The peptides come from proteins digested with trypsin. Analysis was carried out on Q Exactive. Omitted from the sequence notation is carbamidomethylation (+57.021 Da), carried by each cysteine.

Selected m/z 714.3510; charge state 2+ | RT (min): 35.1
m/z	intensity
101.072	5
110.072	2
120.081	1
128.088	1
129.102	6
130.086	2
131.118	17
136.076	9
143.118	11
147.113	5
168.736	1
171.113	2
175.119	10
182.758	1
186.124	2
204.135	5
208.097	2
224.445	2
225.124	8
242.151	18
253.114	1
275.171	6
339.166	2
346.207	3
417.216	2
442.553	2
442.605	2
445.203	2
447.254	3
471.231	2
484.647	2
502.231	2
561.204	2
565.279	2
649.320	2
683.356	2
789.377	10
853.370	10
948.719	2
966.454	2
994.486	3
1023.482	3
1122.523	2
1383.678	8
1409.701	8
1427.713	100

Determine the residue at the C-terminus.
K, lysine.

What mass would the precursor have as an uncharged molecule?
That works out to 1426.687 Da: (m/z − 1.00728) × 2.

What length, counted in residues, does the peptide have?
14 residues in total.

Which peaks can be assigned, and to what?
y1 147.113
y2 204.135
y3 275.171
y4 346.207
y5 447.254
y7 649.320
y9 853.370
y10 966.454
y11 1023.482
b2 242.151
y1-H2O 129.102
y1-NH3 130.086
y2-H2O 186.124
y9-CH4SO 789.377
b2-NH3 225.124
b4-NH3 445.203
imm(Q) 101.072
imm(Y) 136.076

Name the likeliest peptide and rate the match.
LQYGIGM(+15.99)SDTAAGK
P(correct): 0.99

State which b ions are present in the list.
b2.

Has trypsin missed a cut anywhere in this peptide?
None.